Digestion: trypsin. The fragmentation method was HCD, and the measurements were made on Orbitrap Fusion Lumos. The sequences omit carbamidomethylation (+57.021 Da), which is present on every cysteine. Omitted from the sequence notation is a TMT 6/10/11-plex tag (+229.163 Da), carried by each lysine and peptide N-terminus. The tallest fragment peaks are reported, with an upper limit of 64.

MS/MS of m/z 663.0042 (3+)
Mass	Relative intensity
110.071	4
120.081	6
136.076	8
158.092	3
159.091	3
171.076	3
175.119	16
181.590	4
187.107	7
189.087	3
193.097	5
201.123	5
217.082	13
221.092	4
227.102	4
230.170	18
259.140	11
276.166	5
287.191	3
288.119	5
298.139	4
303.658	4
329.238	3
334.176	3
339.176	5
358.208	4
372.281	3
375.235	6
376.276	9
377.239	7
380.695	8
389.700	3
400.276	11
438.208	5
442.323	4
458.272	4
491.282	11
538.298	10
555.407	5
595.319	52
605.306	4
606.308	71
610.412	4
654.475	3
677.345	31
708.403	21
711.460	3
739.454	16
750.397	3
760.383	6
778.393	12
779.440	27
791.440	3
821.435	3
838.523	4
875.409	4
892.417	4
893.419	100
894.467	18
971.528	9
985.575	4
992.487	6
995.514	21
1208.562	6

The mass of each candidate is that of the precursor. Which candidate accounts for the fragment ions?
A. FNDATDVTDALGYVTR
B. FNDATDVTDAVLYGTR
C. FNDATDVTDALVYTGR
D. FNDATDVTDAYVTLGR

It is A, FNDATDVTDALGYVTR.

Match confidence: 99%
Fragment annotation:
imm. F: 120.081
imm. Y: 136.076
y1-NH3: 158.092
y1: 175.119
int. TD-CO: 189.087
int. GY-CO: 193.097
int. VT: 201.123
int. TD: 217.082
int. GY: 221.092
cleaved tag: 230.170
y2-NH3: 259.140
y2: 276.166
int. DAT: 288.119
int. LGY: 334.176
y3-NH3: 358.208
y3: 375.235
b1: 377.239
b2: 491.282
y4: 538.298
y5: 595.319
y11^2: 605.306
b3: 606.308
b4: 677.345
y6: 708.403
a5: 750.397
b5-H2O: 760.383
b5: 778.393
y7: 779.440
b6-H2O: 875.409
b6: 893.419
y8: 894.467
b7: 992.487
y9: 995.514
b9: 1208.562